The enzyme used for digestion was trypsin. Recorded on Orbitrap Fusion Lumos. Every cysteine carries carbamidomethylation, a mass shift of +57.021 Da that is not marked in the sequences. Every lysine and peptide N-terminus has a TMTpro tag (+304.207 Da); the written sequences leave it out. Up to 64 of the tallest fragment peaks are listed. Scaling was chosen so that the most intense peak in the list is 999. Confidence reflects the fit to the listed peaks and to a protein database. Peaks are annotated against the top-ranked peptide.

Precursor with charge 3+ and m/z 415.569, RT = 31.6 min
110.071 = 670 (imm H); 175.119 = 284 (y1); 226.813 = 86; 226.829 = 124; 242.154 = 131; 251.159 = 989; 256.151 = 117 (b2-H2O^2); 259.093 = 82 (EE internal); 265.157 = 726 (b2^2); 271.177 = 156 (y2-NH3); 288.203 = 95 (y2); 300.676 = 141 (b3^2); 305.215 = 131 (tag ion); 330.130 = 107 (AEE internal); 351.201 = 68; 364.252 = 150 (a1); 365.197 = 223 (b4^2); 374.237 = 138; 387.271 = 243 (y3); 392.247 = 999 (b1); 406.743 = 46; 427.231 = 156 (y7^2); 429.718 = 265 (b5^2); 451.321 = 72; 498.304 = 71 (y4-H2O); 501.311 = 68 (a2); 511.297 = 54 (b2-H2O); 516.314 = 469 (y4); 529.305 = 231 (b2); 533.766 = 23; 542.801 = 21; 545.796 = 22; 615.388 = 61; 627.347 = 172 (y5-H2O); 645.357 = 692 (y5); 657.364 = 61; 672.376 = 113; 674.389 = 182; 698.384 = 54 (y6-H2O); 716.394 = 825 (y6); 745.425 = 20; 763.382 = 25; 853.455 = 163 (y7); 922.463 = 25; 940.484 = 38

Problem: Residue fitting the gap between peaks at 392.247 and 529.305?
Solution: A difference of 137.058 is observed; it matches histidine (H), residue mass 137.059.

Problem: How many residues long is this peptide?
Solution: 8 residues in total.

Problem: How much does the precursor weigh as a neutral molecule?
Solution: 1243.685 Da, found by subtracting 1.00728 from the m/z and multiplying the difference by 3.

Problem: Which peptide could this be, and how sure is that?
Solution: SHAEEVIR
Confidence: confident
Other contenders: -

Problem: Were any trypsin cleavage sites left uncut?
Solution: Count: 0.

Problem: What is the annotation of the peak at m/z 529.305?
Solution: m/z 529.305 represents b2, namely the first 2 residues (SH), charge 1+.